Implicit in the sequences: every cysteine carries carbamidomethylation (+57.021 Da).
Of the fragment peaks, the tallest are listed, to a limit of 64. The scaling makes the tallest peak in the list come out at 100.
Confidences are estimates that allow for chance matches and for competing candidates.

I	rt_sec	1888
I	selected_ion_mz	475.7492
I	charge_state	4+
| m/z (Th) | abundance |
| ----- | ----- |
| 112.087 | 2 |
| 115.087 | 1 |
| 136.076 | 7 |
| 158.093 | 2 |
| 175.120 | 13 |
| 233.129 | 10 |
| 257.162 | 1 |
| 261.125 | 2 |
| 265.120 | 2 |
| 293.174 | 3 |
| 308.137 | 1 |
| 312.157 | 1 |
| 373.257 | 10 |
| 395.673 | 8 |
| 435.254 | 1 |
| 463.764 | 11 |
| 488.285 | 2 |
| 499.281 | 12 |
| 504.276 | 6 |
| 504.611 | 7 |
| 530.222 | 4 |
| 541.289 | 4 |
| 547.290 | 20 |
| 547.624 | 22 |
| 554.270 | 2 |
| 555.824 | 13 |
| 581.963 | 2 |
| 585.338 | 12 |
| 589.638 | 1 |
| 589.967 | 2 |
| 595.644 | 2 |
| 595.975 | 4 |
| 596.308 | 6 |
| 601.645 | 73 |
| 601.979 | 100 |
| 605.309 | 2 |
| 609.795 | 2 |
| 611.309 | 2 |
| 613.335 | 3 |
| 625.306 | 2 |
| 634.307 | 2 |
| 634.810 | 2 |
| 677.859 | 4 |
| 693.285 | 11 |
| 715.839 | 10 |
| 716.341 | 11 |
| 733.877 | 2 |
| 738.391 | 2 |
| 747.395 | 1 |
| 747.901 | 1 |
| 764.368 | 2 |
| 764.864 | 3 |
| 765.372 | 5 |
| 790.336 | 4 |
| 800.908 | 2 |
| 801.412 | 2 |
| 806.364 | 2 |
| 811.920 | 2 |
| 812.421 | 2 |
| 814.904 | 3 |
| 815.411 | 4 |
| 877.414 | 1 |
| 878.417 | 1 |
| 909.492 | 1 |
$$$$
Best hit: PYEREDLAGQRPDVVR (0.99)
Bond coverage: 13 of 15
Source protein: Arylsulfatase I (ARSI, Q5FYB1)
Protein's organism: Homo sapiens
Observed mass: 1898.968 Da
Ion assignments: 175.120 -> y1 | 373.257 -> y3 | 488.285 -> y4 | 585.338 -> y5 | 293.174 -> y5(2+) | 435.254 -> y7(2+) | 463.764 -> y8(2+) | 499.281 -> y9(2+) | 555.824 -> y10(2+) | 613.335 -> y11(2+) | 677.859 -> y12(2+) | 504.276 -> y13(3+) | 547.290 -> y14(3+) | 601.645 -> y15(3+) | 261.125 -> b2 | 790.336 -> b6 | 395.673 -> b6(2+) | 764.368 -> b13(2+) | 158.093 -> y1-NH3 | 257.162 -> y2-NH3 | 909.492 -> y8-NH3 | 747.395 -> y13-NH3(2+) | 811.920 -> y14-NH3(2+) | 233.129 -> a2 | 312.157 -> int(PDV) | 530.222 -> int(ERED) | 112.087 -> immonium R-NH3 | 136.076 -> immonium Y | 504.611 -> y13(3+) M+1 | 547.624 -> y14(3+) M+1 | 601.979 -> y15(3+) M+1 | 747.901 -> y13-NH3(2+) M+1 | 764.864 -> b13(2+) M+1 | 812.421 -> y14-NH3(2+) M+1

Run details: The sample was obtained from Homo sapiens. Fragmented by HCD.